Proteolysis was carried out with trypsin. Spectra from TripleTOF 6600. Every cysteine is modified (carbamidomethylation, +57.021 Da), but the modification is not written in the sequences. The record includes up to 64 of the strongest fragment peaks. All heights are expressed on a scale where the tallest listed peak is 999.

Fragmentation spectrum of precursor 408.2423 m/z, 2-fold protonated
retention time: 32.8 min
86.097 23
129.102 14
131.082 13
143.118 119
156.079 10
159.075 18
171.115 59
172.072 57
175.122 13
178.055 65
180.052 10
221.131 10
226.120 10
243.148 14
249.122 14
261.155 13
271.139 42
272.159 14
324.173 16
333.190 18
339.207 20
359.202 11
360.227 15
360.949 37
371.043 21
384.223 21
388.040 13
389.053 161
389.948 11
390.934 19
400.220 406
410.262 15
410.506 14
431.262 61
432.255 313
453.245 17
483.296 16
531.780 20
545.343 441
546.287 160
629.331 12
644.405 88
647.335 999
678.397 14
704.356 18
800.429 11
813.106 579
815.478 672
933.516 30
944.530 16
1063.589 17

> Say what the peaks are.
175.122 = y1 +R | 333.190 = y3 +TG | 432.255 = y4 +V | 545.343 = y5 +I | 644.405 = y6 +V | 172.072 = b2 +GN | 271.139 = b3 +V | 384.223 = b4 +I | 483.296 = b5 +V | 243.148 = a3 | 815.478 = parent | 86.097 = imm L/I

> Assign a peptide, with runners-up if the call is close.
* GNVIVTGR (confidence 0.99)

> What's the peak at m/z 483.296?
m/z 483.296 is identified as b5, representing the first 5 residues (GNVIV), charge 1+.

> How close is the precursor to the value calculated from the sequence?
m/z calculated: 408.2403. Resulting error: +4.8 ppm.